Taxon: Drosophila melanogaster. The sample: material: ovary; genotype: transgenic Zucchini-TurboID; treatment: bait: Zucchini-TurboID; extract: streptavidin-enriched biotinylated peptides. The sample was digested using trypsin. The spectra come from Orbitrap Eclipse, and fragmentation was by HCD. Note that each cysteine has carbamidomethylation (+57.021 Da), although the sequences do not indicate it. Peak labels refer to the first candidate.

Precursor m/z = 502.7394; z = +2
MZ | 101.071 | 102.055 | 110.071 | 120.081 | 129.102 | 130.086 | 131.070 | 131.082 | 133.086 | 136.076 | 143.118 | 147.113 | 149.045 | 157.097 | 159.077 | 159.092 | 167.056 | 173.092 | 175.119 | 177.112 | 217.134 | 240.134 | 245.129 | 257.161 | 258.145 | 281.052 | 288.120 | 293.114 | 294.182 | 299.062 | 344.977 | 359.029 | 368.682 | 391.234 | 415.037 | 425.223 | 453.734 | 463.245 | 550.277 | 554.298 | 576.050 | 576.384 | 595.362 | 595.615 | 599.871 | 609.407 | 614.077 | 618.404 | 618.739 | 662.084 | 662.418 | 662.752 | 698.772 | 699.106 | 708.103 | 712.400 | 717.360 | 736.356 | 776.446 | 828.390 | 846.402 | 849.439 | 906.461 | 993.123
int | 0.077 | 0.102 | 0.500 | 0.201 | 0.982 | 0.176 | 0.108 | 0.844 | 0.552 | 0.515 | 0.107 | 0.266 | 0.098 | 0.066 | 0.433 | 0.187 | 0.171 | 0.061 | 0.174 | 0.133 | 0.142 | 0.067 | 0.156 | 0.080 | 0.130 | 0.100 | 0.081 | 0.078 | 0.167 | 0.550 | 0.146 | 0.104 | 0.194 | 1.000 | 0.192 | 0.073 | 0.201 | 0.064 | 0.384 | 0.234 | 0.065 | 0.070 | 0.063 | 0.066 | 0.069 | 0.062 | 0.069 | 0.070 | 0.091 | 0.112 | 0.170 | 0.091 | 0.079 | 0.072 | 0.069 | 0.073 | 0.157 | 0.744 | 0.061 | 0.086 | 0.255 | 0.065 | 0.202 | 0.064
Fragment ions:
391.234  y3
129.102  y1-H2O
131.082  a2
136.076  imm. Y
159.077  b2
147.113  y1
846.402  y6
554.298  y4
120.081  imm. F
130.086  y1-NH3
294.182  y2
717.360  y5
102.055  imm. E
828.390  y6-H2O
288.120  b3
Rank 1: SAEYYPFK [0.99]
Modified residues: none; Theoretical neutral mass: 1003.4651 Da; Error: -0.8 ppm; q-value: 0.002; Source protein: Annexin B9 (AnxB9, P22464); Protein positions: 3-10; Precursor neutral mass: 1003.464 Da